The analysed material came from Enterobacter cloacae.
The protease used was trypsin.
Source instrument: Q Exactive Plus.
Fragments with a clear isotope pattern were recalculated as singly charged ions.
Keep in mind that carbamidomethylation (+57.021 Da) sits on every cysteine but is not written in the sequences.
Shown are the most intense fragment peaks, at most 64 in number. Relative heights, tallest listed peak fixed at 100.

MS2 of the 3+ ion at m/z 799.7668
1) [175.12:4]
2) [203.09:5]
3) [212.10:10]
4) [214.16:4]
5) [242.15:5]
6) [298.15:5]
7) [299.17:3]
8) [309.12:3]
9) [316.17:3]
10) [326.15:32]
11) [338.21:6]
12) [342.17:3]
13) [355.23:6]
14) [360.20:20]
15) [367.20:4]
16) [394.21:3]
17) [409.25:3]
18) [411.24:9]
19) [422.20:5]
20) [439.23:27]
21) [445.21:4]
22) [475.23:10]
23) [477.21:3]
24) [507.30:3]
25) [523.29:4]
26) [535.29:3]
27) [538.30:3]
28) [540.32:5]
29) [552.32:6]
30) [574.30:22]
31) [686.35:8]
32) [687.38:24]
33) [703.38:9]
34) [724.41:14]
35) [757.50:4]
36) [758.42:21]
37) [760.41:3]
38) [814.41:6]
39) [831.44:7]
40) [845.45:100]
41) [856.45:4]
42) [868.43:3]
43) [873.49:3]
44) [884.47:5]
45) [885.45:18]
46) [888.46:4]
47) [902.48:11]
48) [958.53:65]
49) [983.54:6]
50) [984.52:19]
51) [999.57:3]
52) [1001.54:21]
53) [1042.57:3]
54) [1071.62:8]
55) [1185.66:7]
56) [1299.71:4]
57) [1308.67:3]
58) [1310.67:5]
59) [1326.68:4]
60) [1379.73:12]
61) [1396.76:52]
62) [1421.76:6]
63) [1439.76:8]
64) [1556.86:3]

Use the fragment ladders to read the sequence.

The neutral mass is 2396.279 Da for the 3+ precursor at m/z 799.7668.

Reading from the C-terminal end, the y series starts at water plus a proton (19.018):
y1 175.12: +156.10 = R
y3 360.20: +185.08 = a gap, perhaps A + N, or G + Q
y4 475.23: +115.03 = D
y5 574.30: +99.07 = V
y6 687.38: +113.08 = L/I
y7 758.42: +71.04 = A
y8 845.45: +87.03 = S
y9 958.53: +113.08 = L/I
y10 1071.62: +113.09 = L/I
y11 1185.66: +114.04 = N
y12 1299.71: +114.05 = N
y13 1396.76: +97.05 = P
Final y -> MH+: 1000.53 = residues left unassigned

Reading from the N-terminal end, the b series starts at a proton (1.007):
b2 242.15: +241.14 = a gap, perhaps L/I + Q
b3 355.23: +113.08 = L/I
b5 540.32: +185.09 = a gap, perhaps A + N, or G + Q
b6 703.38: +163.06 = Y
b7 831.44: +128.06 = Q
b8 902.48: +71.04 = A
b9 1001.54: +99.06 = V
b? 1326.68: +325.14 = residues left unassigned
b? 1439.76: +113.08 = L/I

Partial sequence: {241.14}L{185.09}YQAVPNNLLSALVD{185.08}R. I and L are not distinguished.

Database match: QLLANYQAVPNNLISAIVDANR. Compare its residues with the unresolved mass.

The gap of 241.14 is QL, calculated 241.143.
The gap of 185.09 is AN, calculated 185.080.
The gap of 185.08 is AN, calculated 185.080.
Its calculated mass is 2396.281 Da, and the precursor gives 2396.279.

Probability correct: 0.99
Assigned peaks: 175.12 y1 +R, 360.20 y3 +AN, 475.23 y4 +D, 574.30 y5 +V, 687.38 y6 +I, 758.42 y7 +A, 845.45 y8 +S, 958.53 y9 +I, 1071.62 y10 +L, 1185.66 y11 +N, 1299.71 y12 +N, 1396.76 y13 +P, 242.15 b2 +QL, 355.23 b3 +L, 540.32 b5 +AN, 703.38 b6 +Y, 831.44 b7 +Q, 902.48 b8 +A, 1001.54 b9 +V, 1326.68 b12 +PNN, 1439.76 b13 +L, 1379.73 y13-NH3, 338.21 b3-NH3, 409.25 b4-NH3, 523.29 b5-NH3, 686.35 b6-NH3, 814.41 b7-NH3, 884.47 b8-H2O, 885.45 b8-NH3, 983.54 b9-H2O, 984.52 b9-NH3, 1308.67 b12-H2O, 1421.76 b13-H2O, 214.16 a2, 212.10 internal PN, 299.17 internal LAN, 326.15 internal PNN, 439.23 internal PNNL, 477.21 internal ANYQ, 552.32 internal PNNLI